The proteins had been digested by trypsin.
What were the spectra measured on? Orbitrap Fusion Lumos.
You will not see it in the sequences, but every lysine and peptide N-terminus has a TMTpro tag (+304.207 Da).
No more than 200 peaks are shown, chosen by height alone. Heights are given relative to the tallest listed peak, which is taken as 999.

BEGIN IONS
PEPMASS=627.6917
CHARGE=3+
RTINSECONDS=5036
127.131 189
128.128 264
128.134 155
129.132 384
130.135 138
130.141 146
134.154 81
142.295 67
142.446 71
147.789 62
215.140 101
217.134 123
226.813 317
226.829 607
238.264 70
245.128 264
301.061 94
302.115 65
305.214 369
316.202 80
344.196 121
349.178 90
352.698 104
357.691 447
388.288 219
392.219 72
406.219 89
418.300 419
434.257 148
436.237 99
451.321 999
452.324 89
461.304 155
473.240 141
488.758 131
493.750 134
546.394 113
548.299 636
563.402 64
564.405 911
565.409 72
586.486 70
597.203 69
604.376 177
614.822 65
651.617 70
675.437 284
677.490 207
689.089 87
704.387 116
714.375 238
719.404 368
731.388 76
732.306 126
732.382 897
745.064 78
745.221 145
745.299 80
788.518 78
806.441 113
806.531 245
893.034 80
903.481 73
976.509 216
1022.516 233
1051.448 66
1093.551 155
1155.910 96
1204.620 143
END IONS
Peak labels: 451.321 y1 +K, 564.405 y2 +L, 675.437 y3 +E(-h2o), 788.518 y4 +L, 732.382 y10 2+, 418.300 b1 +I, 604.376 b2 +W, 719.404 b3 +D, 806.441 b4 +S, 1022.516 b6 +TD, 1093.551 b7 +A, 546.394 y2-H2O, 305.214 tag ion, 127.131 reporter ion, 128.128 reporter ion, 128.134 reporter ion, 129.132 reporter ion, 130.135 reporter ion, 130.141 reporter ion, 134.154 reporter ion, 452.324 y1 iso1, 565.409 y2 iso1
Matches: {"IWDSTDALE(-h2o)LK": "90%"}
Modified residues: dehydration on E9 | Formula: C74[13C]14H139N15[15N]4O25 | Error: -0.4 ppm | Backbone bonds with an ion: 9 of 10 | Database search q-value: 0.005 | Precursor neutral mass: 1880.053 Da